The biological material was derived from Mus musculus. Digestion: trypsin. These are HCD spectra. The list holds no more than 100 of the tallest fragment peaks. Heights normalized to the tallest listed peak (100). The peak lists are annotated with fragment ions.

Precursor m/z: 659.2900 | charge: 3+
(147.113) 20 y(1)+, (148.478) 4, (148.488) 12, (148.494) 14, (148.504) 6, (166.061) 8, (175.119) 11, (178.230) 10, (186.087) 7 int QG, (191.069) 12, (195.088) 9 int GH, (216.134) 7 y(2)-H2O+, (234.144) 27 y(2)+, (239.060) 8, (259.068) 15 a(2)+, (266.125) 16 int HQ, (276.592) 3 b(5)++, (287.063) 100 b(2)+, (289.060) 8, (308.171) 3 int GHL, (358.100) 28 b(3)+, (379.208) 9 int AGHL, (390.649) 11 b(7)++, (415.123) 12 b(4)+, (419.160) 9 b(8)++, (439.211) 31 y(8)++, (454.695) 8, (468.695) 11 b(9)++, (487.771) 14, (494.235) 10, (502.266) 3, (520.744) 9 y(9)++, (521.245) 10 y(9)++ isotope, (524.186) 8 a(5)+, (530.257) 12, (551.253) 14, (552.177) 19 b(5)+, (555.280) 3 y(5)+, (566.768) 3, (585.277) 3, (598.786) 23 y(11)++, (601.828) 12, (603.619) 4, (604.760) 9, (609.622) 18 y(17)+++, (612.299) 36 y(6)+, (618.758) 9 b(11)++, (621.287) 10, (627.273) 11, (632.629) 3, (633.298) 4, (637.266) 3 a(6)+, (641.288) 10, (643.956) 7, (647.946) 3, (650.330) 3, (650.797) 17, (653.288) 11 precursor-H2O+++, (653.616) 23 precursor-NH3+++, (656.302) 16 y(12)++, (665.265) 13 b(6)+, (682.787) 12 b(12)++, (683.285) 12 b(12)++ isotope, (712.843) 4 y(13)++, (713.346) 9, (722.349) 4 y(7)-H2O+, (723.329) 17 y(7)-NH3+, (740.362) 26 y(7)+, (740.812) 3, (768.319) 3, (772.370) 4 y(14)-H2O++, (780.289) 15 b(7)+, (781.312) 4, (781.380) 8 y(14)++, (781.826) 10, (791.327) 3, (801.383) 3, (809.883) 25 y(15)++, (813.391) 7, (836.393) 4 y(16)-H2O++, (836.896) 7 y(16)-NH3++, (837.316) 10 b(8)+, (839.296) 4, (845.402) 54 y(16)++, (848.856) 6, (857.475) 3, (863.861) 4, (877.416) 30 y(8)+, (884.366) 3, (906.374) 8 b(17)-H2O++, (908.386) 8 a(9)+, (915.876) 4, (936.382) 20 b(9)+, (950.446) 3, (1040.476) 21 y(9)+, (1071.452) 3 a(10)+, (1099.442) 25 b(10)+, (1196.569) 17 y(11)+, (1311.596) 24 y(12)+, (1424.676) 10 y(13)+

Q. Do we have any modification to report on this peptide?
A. Yep: methylthio (MMTS) blocking on C1 and deamidation on N7.

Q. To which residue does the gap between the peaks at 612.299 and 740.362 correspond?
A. The gap amounts to 128.063; the matching residue is glutamine (Q) at residue mass 128.059.

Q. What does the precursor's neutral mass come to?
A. (m/z − 1.00728) × 3 = 1974.848 Da.

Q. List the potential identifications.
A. C[Methylthio]HAGHLN[Deamidated]GVYHQGGTYSK - 99%